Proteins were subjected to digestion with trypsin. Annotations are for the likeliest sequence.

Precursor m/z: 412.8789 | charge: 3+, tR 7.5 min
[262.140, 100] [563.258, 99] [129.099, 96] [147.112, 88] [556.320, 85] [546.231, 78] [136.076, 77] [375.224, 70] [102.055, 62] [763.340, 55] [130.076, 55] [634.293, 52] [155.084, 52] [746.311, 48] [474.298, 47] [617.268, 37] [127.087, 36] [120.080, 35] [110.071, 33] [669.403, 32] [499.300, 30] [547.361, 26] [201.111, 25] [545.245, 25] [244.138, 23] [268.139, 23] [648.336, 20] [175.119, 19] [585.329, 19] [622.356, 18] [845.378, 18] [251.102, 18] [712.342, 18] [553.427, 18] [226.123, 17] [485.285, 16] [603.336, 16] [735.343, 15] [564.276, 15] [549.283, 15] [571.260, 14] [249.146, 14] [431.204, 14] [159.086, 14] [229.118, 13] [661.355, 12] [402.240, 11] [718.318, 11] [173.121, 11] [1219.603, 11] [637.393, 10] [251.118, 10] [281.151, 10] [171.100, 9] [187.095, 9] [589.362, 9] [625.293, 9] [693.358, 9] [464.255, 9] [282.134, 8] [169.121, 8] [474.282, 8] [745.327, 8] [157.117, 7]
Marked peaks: 147.112: y1 +K | 262.140: y2 +D | 375.224: y3 +L | 474.298: y4 +V | 603.336: y5 +E | 563.258: b4 | 282.134: b4^2 | 634.293: b5 +A | 763.340: b6 +E | 585.329: y5-H2O | 268.139: b2-NH3 | 431.204: b3-NH3 | 545.245: b4-H2O | 546.231: b4-NH3 | 617.268: b5-NH3 | 745.327: b6-H2O | 746.311: b6-NH3 | 845.378: b7-NH3 | 735.343: a6 | 229.118: EV internal | 102.055: immonium E | 136.076: immonium Y
Call: QRYDAEVLDK
Probability: 99%
Mods: none | Mass error: +0.2 ppm | Explained intensity: 52% | Cleavages seen: 6 of 9 | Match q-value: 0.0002 | Residues the ladder does not order: Q1-D4